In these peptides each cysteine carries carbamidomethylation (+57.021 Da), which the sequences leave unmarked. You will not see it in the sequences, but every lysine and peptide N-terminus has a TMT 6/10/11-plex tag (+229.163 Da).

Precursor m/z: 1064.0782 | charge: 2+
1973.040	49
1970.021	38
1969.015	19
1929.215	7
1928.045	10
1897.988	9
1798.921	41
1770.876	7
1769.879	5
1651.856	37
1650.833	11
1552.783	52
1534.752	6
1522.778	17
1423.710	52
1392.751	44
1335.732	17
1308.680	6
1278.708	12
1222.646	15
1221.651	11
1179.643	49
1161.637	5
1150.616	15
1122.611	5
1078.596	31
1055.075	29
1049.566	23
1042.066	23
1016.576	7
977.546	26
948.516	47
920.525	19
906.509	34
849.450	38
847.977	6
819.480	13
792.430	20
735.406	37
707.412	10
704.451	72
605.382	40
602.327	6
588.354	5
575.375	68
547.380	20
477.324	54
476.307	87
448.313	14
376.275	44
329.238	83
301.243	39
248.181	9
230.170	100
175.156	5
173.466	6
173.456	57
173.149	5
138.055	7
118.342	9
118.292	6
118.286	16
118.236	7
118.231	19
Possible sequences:
1. VFVCGGVTTASDVQTK 99%
Formula: C87[13C]8H157N21[15N]2O29S | Monoisotopic mass: 2126.1447 Da | Cleavages seen: 15 of 15 | Organism: Homo sapiens | Measured neutral mass: 2126.142 Da
Assignments: 230.17 is cleaved tag; 301.24 is a1; 329.24 is b1; 376.28 is y1; 448.31 is a2; 476.31 is b2; 477.32 is y2; 547.38 is a3; 575.38 is b3; 588.35 is y3-17; 605.38 is y3; 704.45 is y4; 707.41 is a4; 735.41 is b4; 792.43 is b5; 819.48 is y5; 849.45 is b6; 906.51 is y6; 920.53 is a7; 948.52 is b7; 977.55 is y7; 1049.57 is b8; 1055.08 is p-18^2; 1078.60 is y8; 1122.61 is a9; 1150.62 is b9; 1161.64 is y9-18; 1179.64 is y9; 1221.65 is b10; 1222.65 is b10 13C; 1278.71 is y10; 1308.68 is b11; 1335.73 is y11; 1392.75 is y12; 1423.71 is b12; 1522.78 is b13; 1552.78 is y13; 1650.83 is b14; 1651.86 is y14; 1798.92 is y15

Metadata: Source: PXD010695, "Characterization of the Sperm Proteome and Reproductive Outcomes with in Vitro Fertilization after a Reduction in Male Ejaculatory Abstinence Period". Sample origin: Homo sapiens. Sample details: material: sperm from semen; clinical group: normal. Digestion enzyme: trypsin. Spectra were recorded on Orbitrap Fusion using HCD fragmentation.